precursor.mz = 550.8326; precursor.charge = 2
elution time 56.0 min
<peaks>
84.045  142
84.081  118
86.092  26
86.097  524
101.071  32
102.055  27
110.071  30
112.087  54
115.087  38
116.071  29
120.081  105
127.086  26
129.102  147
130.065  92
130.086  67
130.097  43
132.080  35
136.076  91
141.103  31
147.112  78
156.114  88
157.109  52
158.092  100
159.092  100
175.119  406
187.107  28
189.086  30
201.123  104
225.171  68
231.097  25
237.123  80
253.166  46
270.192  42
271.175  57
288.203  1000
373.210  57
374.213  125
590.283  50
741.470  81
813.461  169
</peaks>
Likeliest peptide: RIFPAIDIR
Confidence in the match: favoured, 65%
Not ruled out: RIFPALDIR (outside chance, 25%)
Assigned peaks (first sequence): y(1) (175.119), y(2) (288.203), b(2) (270.192), b(7) (813.461), y(1)-H2O (157.109), y(1)-NH3 (158.092), y(2)-NH3 (271.175), b(2)-NH3 (253.166), Imm-L/I (86.097), Imm-R-NH3 (112.087), Imm-F (120.081)

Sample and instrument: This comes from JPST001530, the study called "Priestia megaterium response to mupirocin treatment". Sample from Priestia megaterium NBRC 15308 = ATCC 14581. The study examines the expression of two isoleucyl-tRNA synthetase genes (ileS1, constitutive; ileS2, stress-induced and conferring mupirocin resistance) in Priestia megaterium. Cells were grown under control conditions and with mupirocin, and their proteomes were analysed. Conditions of this sample: strain: NBRC 15308 (ATCC 14581). Cleaved with trypsin. These spectra were measured on Q Exactive.